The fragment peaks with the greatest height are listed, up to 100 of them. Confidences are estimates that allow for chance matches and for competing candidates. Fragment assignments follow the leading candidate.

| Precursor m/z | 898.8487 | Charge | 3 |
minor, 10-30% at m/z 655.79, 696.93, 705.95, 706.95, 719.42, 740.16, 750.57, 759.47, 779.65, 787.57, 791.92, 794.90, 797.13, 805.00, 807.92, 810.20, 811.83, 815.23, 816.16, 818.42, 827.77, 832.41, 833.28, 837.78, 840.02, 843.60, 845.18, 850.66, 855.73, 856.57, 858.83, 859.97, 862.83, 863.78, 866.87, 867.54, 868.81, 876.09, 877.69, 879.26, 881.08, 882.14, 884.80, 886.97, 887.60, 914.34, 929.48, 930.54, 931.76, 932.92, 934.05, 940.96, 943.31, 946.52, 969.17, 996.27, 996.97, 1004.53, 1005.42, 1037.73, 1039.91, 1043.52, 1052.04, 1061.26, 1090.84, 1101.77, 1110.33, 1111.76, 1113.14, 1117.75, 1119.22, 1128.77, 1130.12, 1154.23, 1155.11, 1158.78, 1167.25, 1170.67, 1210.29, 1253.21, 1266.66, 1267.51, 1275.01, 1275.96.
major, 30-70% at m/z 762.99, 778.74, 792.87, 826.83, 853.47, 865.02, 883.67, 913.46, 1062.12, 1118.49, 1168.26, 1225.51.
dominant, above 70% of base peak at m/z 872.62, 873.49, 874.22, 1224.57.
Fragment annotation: 1224.57 (b22++) | 883.67 (b16++) | 1118.49 (b20++) | 762.99 (b13++) | 826.83 (b15++) | 1004.53 (b18++) | 1061.26 (b19++) | 929.48 (y8+) | 1170.67 (y11+) | 930.54 (y8+ isotope)
Sequence: EATVTRRELQNLIGAINQLNVLTK (probable, 90%)
Theoretical neutral mass: 2693.5188 Da
Error: +2.0 ppm
Explained intensity: 16%
Precursor neutral mass: 2693.524 Da
Residues whose order the peaks leave open: E1-I13, G14-A15, N17-Q18, V21-L22, T23-K24

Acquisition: Proteins were proteolysed with trypsin. For these spectra the fragmentation method was CID. Low-resolution MS/MS; allow 0.5 m/z on fragment masses.